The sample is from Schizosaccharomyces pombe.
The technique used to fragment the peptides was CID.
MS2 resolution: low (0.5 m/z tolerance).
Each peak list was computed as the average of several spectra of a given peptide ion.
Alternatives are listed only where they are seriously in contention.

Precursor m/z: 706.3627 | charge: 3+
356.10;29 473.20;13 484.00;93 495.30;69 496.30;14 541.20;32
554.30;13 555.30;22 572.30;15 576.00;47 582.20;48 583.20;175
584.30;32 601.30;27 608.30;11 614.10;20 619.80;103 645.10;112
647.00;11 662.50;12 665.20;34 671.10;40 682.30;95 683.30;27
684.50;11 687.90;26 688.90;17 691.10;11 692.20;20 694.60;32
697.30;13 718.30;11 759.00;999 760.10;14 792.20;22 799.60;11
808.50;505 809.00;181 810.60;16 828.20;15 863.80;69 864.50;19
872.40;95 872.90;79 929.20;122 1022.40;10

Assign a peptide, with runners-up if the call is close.
* EMLQVVEPYVTYGIPNHK - 0.99

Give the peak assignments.
- 356.10: b3-H2O
- 484.00: b4-H2O
- 495.30: y4
- 496.30: y4 isotope
- 582.20: y15 3+
- 583.20: b5-H2O
- 601.30: b5
- 619.80: y16 3+
- 645.10: y11 2+ or b11 2+
- 665.20: y6
- 682.30: b6-H2O
- 759.00: y13 2+
- 808.50: y14 2+
- 872.40: y15 2+
- 929.20: y16 2+ or y8

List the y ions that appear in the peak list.
y4, y6, y13, y14, y15 and y16.

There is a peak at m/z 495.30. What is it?
Ion y4 is the peak at m/z 495.30: the last 4 residues (PNHK), charge 1+.